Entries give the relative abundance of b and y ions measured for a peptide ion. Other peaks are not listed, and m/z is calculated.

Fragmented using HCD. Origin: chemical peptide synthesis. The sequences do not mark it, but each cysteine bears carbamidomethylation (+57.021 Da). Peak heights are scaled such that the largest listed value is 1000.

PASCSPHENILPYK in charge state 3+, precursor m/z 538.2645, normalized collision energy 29
m/z = 758.367 height = 1000 ion = y13^2
m/z = 722.848 height = 945 ion = y12^2
m/z = 407.229 height = 803 ion = y3
m/z = 147.113 height = 650 ion = y1
m/z = 547.240 height = 627 ion = b10^2
m/z = 169.097 height = 456 ion = b2
m/z = 490.698 height = 351 ion = b9^2
m/z = 603.782 height = 280 ion = b11^2
m/z = 652.309 height = 249 ion = b12^2
m/z = 679.332 height = 223 ion = y11^2
m/z = 555.801 height = 210 ion = y9^2
m/z = 369.155 height = 201 ion = b7^2
m/z = 433.677 height = 151 ion = b8^2
m/z = 310.176 height = 135 ion = y2
m/z = 876.483 height = 126 ion = y7
m/z = 599.317 height = 122 ion = y10^2
m/z = 1206.557 height = 111 ion = b11
m/z = 256.129 height = 75 ion = b3

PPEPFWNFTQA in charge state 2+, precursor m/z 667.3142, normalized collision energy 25
m/z = 868.399 height = 1000 ion = b7
m/z = 1015.467 height = 992 ion = b8
m/z = 1116.515 height = 770 ion = b9
m/z = 218.114 height = 584 ion = y2
m/z = 754.356 height = 412 ion = b6
m/z = 568.277 height = 270 ion = b5
m/z = 319.161 height = 246 ion = y3
m/z = 324.155 height = 152 ion = b3

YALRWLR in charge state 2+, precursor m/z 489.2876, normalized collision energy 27
m/z = 175.119 height = 1000 ion = y1
m/z = 803.456 height = 687 ion = b6
m/z = 235.108 height = 407 ion = b2
m/z = 474.282 height = 356 ion = y3
m/z = 504.293 height = 198 ion = b4
m/z = 690.372 height = 139 ion = b5
m/z = 372.237 height = 107 ion = y5^2
m/z = 407.756 height = 99 ion = y6^2
m/z = 288.203 height = 55 ion = y2
m/z = 315.695 height = 47 ion = y4^2
m/z = 348.192 height = 45 ion = b3
m/z = 402.232 height = 19 ion = b6^2
m/z = 630.383 height = 17 ion = y4

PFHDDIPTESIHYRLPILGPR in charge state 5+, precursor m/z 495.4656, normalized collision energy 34
m/z = 306.624 height = 1000 ion = b5^2
m/z = 826.468 height = 922 ion = y14^2
m/z = 612.241 height = 813 ion = b5
m/z = 583.665 height = 533 ion = y15^3
m/z = 775.944 height = 525 ion = y13^2
m/z = 711.422 height = 418 ion = y12^2
m/z = 611.364 height = 417 ion = y10^2
m/z = 542.835 height = 278 ion = y9^2
m/z = 442.277 height = 208 ion = y4
m/z = 551.314 height = 167 ion = y14^3
m/z = 329.193 height = 146 ion = y3
m/z = 667.906 height = 140 ion = y11^2
m/z = 175.119 height = 138 ion = y1
m/z = 652.414 height = 128 ion = y6
m/z = 497.214 height = 126 ion = b4
m/z = 382.187 height = 115 ion = b3
m/z = 249.111 height = 97 ion = b4^2
m/z = 725.325 height = 97 ion = b6
m/z = 407.912 height = 90 ion = y10^3
m/z = 474.617 height = 54 ion = y12^3
m/z = 874.994 height = 38 ion = y15^2
m/z = 272.172 height = 38 ion = y2
m/z = 765.498 height = 31 ion = y7
m/z = 326.711 height = 31 ion = y6^2
m/z = 191.597 height = 21 ion = b3^2
m/z = 363.166 height = 18 ion = b6^2

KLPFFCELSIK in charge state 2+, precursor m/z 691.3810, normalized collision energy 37
m/z = 896.455 height = 1000 ion = y7
m/z = 1140.576 height = 795 ion = y9
m/z = 1043.523 height = 675 ion = y8
m/z = 749.386 height = 491 ion = y6
m/z = 147.113 height = 432 ion = y1
m/z = 347.229 height = 357 ion = y3
m/z = 570.792 height = 353 ion = y9^2
m/z = 460.313 height = 324 ion = y4
m/z = 242.186 height = 260 ion = b2
m/z = 589.356 height = 197 ion = y5
m/z = 260.197 height = 168 ion = y2
m/z = 1122.565 height = 78 ion = b9
m/z = 1253.660 height = 47 ion = y10
m/z = 922.449 height = 37 ion = b7
m/z = 448.731 height = 33 ion = y7^2
m/z = 627.334 height = 23 ion = y10^2

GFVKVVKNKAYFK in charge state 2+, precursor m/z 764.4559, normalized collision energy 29
m/z = 997.583 height = 1000 ion = y8
m/z = 1096.651 height = 942 ion = y9
m/z = 531.329 height = 912 ion = b5
m/z = 612.877 height = 869 ion = y10^2
m/z = 691.403 height = 811 ion = b12^2
m/z = 294.181 height = 787 ion = y2
m/z = 662.411 height = 655 ion = y11^2
m/z = 898.515 height = 522 ion = y7
m/z = 205.097 height = 468 ion = b2
m/z = 630.397 height = 419 ion = b6
m/z = 457.245 height = 370 ion = y3
m/z = 304.166 height = 354 ion = b3
m/z = 617.869 height = 352 ion = b11^2
m/z = 1234.731 height = 335 ion = b11
m/z = 1224.746 height = 315 ion = y10
m/z = 770.420 height = 302 ion = y6
m/z = 147.113 height = 278 ion = y1
m/z = 528.282 height = 233 ion = y4
m/z = 1071.667 height = 154 ion = b10
m/z = 432.261 height = 138 ion = b4
m/z = 656.377 height = 114 ion = y5
m/z = 548.829 height = 98 ion = y9^2
m/z = 1381.799 height = 80 ion = b12
m/z = 1323.815 height = 74 ion = y11
m/z = 1000.630 height = 73 ion = b9
m/z = 536.337 height = 59 ion = b10^2
m/z = 735.945 height = 44 ion = y12^2

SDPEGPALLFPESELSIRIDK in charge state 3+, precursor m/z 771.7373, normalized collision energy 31
m/z = 643.851 height = 1000 ion = y11^2
m/z = 943.025 height = 970 ion = y17^2
m/z = 1286.695 height = 934 ion = y11
m/z = 914.514 height = 565 ion = y16^2
m/z = 717.385 height = 513 ion = y12^2
m/z = 1060.600 height = 319 ion = y9
m/z = 1433.763 height = 310 ion = y12
m/z = 731.441 height = 304 ion = y6
m/z = 1056.073 height = 285 ion = y19^2
m/z = 773.927 height = 265 ion = y13^2
m/z = 1007.546 height = 262 ion = y18^2
m/z = 203.066 height = 241 ion = b2
m/z = 486.183 height = 184 ion = b5
m/z = 844.525 height = 177 ion = y7
m/z = 531.325 height = 157 ion = y4
m/z = 830.469 height = 156 ion = y14^2
m/z = 147.113 height = 133 ion = y1
m/z = 1189.642 height = 112 ion = y10
m/z = 530.803 height = 111 ion = y9^2
m/z = 973.568 height = 101 ion = y8
m/z = 262.140 height = 55 ion = y2
m/z = 429.162 height = 54 ion = b4
m/z = 487.287 height = 44 ion = y8^2
m/z = 1546.848 height = 44 ion = y13
m/z = 422.766 height = 36 ion = y7^2
m/z = 375.224 height = 34 ion = y3
m/z = 654.273 height = 29 ion = b7